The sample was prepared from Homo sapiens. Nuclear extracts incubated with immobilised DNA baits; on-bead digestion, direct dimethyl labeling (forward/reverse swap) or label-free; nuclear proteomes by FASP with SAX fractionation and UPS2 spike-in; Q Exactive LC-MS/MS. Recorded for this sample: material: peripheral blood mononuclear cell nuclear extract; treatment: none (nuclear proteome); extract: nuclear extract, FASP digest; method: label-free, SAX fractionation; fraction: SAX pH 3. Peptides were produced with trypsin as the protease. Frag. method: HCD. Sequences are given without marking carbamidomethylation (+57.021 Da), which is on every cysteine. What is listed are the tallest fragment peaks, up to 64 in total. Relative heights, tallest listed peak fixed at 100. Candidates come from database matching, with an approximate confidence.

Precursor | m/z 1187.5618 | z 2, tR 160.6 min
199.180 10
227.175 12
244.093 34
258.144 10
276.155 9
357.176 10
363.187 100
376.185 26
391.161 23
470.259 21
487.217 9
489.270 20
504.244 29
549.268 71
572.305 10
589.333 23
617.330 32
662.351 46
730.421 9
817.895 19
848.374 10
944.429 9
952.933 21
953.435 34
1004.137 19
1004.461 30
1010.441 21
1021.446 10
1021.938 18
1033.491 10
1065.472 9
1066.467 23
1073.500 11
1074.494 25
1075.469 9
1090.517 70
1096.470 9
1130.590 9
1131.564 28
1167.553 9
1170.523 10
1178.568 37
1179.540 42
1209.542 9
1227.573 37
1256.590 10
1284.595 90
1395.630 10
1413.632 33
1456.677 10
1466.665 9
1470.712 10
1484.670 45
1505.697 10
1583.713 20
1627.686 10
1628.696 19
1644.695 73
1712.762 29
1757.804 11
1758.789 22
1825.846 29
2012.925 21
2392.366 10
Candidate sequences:
1) LLQDFLCAEGHGNQELWSEK [very strong]
Modified residues: only the fixed ones
Chemical formula: C104H156N28O34S
Calculated monoisotopic mass: 2373.1059 Da
Protein: Neurobeachin-like protein 2 (NBEAL2, Q6ZNJ1)
Location: 1529-1548
Taxon: Homo sapiens
Precursor neutral mass: 2373.109 Da
Order not shown by the fragments: N13-Q14, E19-K20
Fragment annotation: 276.155: y2, 363.187: y3, 549.268: y4, 662.351: y5, 1033.491: y8, 1227.573: y10, 1413.632: y12, 1484.670: y13, 1644.695: y14, 1757.804: y15, 952.933: y16^2, 1010.441: y17^2, 227.175: b2, 470.259: b4, 617.330: b5, 730.421: b6, 1090.517: b9, 1284.595: b11, 1583.713: b14, 1712.762: b15, 1825.846: b16, 258.144: y2-H2O, 1209.542: y10-H2O, 1395.630: y12-H2O, 1466.665: y13-H2O, 1627.686: y14-NH3, 944.429: y16-NH3^2, 1065.472: y18-H2O^2, 1073.500: b9-NH3, 848.374: b15-NH3^2, 199.180: a2, 589.333: a5, 1178.568: p-H2O^2, 244.093: int(QD), 357.176: int(LQD), 376.185: int(DFL), 391.161: int(QDF), 504.244: int(LQDF), 953.435: y16^2 M+1, 1628.696: y14-NH3 M+1